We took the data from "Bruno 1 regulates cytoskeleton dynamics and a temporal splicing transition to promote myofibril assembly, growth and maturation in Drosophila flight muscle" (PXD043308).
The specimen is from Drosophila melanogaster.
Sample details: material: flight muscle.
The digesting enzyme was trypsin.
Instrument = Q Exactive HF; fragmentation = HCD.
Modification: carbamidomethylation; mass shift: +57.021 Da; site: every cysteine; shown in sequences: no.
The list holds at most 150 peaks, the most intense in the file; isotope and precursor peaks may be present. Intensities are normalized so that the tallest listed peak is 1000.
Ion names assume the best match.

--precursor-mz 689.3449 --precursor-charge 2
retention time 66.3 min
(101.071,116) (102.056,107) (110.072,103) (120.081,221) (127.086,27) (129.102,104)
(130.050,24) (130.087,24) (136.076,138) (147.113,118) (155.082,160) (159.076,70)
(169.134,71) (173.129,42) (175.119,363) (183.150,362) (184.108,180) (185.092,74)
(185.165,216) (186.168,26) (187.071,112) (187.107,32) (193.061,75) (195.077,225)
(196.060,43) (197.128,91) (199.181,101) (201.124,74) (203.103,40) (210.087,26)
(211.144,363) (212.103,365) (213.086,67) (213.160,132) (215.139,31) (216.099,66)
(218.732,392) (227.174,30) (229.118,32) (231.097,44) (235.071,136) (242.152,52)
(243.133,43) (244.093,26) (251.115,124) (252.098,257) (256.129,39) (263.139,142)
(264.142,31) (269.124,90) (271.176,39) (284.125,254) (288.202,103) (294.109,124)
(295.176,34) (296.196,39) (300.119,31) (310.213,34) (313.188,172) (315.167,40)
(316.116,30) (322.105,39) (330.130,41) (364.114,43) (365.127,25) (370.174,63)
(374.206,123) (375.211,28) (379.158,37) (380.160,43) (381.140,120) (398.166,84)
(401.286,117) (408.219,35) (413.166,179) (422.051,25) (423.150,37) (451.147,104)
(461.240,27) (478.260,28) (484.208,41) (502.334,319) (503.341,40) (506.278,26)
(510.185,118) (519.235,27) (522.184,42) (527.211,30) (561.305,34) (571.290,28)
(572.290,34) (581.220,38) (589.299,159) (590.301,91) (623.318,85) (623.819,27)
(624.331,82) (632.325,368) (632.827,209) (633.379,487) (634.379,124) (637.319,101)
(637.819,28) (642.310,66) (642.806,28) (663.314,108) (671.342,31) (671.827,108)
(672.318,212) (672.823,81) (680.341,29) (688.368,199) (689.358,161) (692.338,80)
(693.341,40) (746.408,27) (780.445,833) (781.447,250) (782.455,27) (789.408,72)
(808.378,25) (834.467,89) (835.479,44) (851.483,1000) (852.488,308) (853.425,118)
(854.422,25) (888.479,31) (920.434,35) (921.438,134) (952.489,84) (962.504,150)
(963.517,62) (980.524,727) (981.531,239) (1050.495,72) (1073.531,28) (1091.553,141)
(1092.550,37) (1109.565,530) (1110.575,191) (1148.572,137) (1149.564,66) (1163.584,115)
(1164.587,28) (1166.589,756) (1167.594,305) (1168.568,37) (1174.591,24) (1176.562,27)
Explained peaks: 102.06 -> immonium E, 120.08 -> immonium F, 127.09 -> internal-PG-28, 155.08 -> internal-PG, 159.08 -> internal-GE-28, 175.12 -> y1, 184.11 -> a2, 187.07 -> internal-GE, 195.08 -> b2-17, 197.13 -> internal-TL-18, 199.18 -> internal-LL-28, 212.10 -> b2, 215.14 -> internal-TL, 227.17 -> internal-LL, 251.12 -> b3-18, 252.10 -> b3-17, 269.12 -> b3, 271.18 -> y2-17, 284.13 -> internal-PGE, 288.20 -> y2, 316.12 -> internal-GEE, 330.13 -> internal-EEA, 370.17 -> a4, 380.16 -> b4-18, 381.14 -> b4-17, 398.17 -> b4, 401.29 -> y3, 413.17 -> internal-PGEE, 484.21 -> internal-PGEEA, 502.33 -> y4, 503.34 -> y4 M+1, 510.19 -> b5-17, 527.21 -> b5, 581.22 -> b6-17, 623.32 -> y11-18^2, 623.82 -> y11-18^2 M+1, 632.33 -> y11^2, 632.83 -> y11^2 M+1, 633.38 -> y5, 634.38 -> y5 M+1, 680.34 -> prec-18^2, 780.45 -> y6, 781.45 -> y6 M+1, 782.46 -> y6 M+2, 851.48 -> y7, 852.49 -> y7 M+1, 962.50 -> y8-18, 980.52 -> y8, 981.53 -> y8 M+1, 1091.55 -> y9-18, 1092.55 -> y9-18 M+1, 1109.57 -> y9, 1110.58 -> y9 M+1, 1148.57 -> y10-18, 1166.59 -> y10, 1167.59 -> y10 M+1
Peptide call: NPGEEAFMTLLR
Match probability: 0.99
Could also be: none close
Theoretical neutral mass: 1376.6758 Da
Bond coverage: 11 of 11
Protein: RE03721p (Timm29, Q9W4R8)
Protein positions: 81-92
Order not shown by the fragments: none